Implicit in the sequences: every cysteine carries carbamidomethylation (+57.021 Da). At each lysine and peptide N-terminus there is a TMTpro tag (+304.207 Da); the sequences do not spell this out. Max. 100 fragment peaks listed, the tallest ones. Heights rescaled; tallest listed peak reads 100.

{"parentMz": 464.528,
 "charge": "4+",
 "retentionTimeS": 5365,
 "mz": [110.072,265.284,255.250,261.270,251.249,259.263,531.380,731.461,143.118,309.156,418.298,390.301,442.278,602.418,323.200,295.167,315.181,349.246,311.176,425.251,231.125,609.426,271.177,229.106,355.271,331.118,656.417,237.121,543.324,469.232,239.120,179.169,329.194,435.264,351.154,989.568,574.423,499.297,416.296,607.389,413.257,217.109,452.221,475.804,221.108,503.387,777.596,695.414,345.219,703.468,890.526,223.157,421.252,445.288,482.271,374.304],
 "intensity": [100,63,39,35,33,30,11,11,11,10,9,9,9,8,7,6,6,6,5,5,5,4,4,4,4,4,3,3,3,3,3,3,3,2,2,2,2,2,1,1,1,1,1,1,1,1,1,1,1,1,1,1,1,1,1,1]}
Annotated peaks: 110.072 (imm. H), 271.177 (y2-NH3+), 345.219 (y3+), 390.301 (a1+), 418.298 (b1+), 425.251 (y4-NH3+), 442.278 (y4+), 469.232 (int. HPPH), 503.387 (a2+), 531.380 (b2+), 543.324 (y5+), 574.423 (a3+), 602.418 (b3+), 656.417 (y6+), 703.468 (a4+), 731.461 (b4+), 890.526 (y8+)
Best candidate: LLAEHPPHLTPGIR (prob. 99%)
Share of listed intensity explained: 37%; Cleavages seen: 9 of 13; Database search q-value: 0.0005; Precursor neutral mass: 1854.083 Da

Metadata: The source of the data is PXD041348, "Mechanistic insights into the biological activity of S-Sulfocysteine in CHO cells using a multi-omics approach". Source species: Cricetulus griseus. The sample: run type: fraction series; strain: CHO-K1 GS; material: cells; extract: tryptic peptides, high pH reversed-phase fraction; fraction: fraction 3. Protein cleavage by trypsin. Spectrometer: timsTOF Pro.